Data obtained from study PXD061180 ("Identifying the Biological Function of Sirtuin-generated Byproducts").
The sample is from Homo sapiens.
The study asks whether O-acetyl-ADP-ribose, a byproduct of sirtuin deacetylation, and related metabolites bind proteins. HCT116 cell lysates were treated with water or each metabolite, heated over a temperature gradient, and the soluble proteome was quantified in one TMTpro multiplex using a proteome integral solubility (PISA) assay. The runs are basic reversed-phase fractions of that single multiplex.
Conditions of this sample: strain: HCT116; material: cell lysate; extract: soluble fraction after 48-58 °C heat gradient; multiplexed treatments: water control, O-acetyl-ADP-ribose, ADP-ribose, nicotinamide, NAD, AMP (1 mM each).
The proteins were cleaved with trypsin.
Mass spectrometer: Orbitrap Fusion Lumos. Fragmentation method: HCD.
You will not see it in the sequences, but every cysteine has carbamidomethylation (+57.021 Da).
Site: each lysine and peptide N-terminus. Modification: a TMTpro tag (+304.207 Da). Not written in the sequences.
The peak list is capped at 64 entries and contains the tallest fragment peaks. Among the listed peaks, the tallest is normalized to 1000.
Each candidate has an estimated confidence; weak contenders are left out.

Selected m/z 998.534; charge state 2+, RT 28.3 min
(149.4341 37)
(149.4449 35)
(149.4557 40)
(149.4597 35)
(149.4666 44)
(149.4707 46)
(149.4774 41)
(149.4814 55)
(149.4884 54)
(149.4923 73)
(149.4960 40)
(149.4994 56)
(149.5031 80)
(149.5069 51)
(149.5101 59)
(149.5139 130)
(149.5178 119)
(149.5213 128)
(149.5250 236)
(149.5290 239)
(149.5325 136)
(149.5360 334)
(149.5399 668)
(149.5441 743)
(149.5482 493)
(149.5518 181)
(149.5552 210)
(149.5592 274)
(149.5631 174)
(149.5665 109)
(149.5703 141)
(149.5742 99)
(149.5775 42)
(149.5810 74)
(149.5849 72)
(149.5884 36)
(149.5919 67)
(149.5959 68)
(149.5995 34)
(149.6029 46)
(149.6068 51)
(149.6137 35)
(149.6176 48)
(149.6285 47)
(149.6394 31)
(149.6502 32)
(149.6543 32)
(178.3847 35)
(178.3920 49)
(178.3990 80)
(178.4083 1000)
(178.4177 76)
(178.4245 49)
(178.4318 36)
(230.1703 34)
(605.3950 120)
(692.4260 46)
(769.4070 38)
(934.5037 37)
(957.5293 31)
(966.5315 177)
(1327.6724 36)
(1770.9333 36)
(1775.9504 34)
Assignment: SFTETM(+15.99)SSLSPGK
Estimated confidence: very weak, 30%
Competing matches: n/a
Neutral mass: 1995.053 Da
Explained peaks:
966.5315  p-CH4SO++
605.3950  y3
692.4260  y4
769.4070  b4
1327.6724  b10-CH4SO